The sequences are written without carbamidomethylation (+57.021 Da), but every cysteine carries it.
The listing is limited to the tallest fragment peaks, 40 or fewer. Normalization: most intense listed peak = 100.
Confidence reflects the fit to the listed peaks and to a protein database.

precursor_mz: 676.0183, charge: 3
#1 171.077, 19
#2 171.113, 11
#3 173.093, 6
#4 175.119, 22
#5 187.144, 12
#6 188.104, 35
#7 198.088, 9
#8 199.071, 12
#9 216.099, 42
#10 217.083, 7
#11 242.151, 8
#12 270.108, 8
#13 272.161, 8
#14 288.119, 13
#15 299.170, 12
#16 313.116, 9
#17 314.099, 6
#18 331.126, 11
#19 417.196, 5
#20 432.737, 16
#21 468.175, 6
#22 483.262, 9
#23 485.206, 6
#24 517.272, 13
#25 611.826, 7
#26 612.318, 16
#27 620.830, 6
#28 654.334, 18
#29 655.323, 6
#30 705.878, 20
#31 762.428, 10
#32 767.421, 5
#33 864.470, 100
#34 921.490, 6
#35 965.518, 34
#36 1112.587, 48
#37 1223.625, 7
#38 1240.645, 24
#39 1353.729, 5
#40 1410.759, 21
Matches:
  NTDATIGLQFTPLHNIDR: secure
PTMs: none; Monoisotopic mass: 2025.0280 Da; Mass error: +2.5 ppm; Explained intensity: 92%; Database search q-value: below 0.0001; From protein: Ecdysteroid-regulated 16 kDa protein (100101154, Q2F605); Location: 49-66; Taxon: Bombyx mori; Order taken from the database: N1-T2, A4-T5, N15-D17
Peak assignments: 175.12 = y1, 517.27 = y4, 654.33 = y5, 767.42 = y6, 864.47 = y7, 432.74 = y7 2+, 965.52 = y8, 483.26 = y8 2+, 1112.59 = y9, 1240.65 = y10, 620.83 = y10 2+, 1353.73 = y11, 1410.76 = y12, 705.88 = y12 2+, 762.43 = y13 2+, 216.10 = b2, 331.13 = b3, 1223.63 = y10-NH3, 611.83 = y10-H2O 2+, 612.32 = y10-NH3 2+, 198.09 = b2-H2O, 199.07 = b2-NH3, 313.12 = b3-H2O, 314.10 = b3-NH3, 485.21 = b5-H2O, 188.10 = a2, 171.11 = internal IG, 173.09 = internal AT, 217.08 = internal TD, 242.15 = internal LQ, 270.11 = internal TDA-H2O, 272.16 = internal TIG, 288.12 = internal TDA, 299.17 = internal GLQ

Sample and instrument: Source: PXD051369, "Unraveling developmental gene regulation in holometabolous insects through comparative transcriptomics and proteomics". The sample analysed here came from Bombyx mori. Developmental time course of the silkworm Bombyx mori covering egg, larval, pupal and adult stages, profiled by paired proteomics and 3' RNA-seq from the same whole-animal samples. Five pooled replicates per timepoint were measured by label-free single-shot proteomics to characterise stage-specific protein dynamics and compare them with transcripts and with Drosophila melanogaster. Recorded for this sample: material: whole animal; time: pupa, day 3 post-pupation; stage: pupa. Peptides were generated by digestion with trypsin. Instrument: Orbitrap Exploris 480; fragmentation: HCD.